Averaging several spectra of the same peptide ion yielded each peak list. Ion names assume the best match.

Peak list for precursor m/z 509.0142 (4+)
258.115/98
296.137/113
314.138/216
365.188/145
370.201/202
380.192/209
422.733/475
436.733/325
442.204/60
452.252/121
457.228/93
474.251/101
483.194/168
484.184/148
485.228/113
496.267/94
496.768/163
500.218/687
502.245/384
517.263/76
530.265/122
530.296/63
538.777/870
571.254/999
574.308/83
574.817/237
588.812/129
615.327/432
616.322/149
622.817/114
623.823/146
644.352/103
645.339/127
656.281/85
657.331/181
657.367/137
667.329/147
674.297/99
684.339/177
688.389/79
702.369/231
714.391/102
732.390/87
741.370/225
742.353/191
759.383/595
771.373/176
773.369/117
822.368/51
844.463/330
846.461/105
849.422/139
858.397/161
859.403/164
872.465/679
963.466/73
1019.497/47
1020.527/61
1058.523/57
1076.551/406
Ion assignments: 314.14 -> y3 +TGH | 500.22 -> y4 +W | 571.25 -> y5 +A | 684.34 -> y6 +L | 771.37 -> y7 +S | 858.40 -> y8 +S | 365.19 -> b3 +LNH | 502.25 -> b4 +H | 615.33 -> b5 +L | 702.37 -> b6 +S | 759.38 -> b7 +G | 380.19 -> b7++ | 872.47 -> b8 +L | 436.73 -> b8++ | 1076.55 -> b10 +FG | 538.78 -> b10++ | 296.14 -> y3-H2O | 657.33 -> y13-H2O++ | 741.37 -> b7-H2O | 742.35 -> b7-NH3 | 1058.52 -> b10-H2O | 530.27 -> b10-NH3++ | 622.82 -> b12-H2O++ | 474.25 -> a4 | 844.46 -> a8 | 258.12 -> internal-AW | 616.32 -> b5 M+1 | 859.40 -> y8 M+1
Potential peptides:
- LNHHLSGLFGVSSLAWTGH (confidence 0.99)
Modifications: none
Elemental formula: C93H137N27O25
Calculated mass: 2032.0279 Da
Share of listed intensity explained: 68%
Cleavages seen: 13 of 18
Taxon: Zea mays
Stretches of unproven order: L1-H3, F9-G10, T17-H19

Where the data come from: Species of origin: Zea mays. The experiment used CID for fragmentation.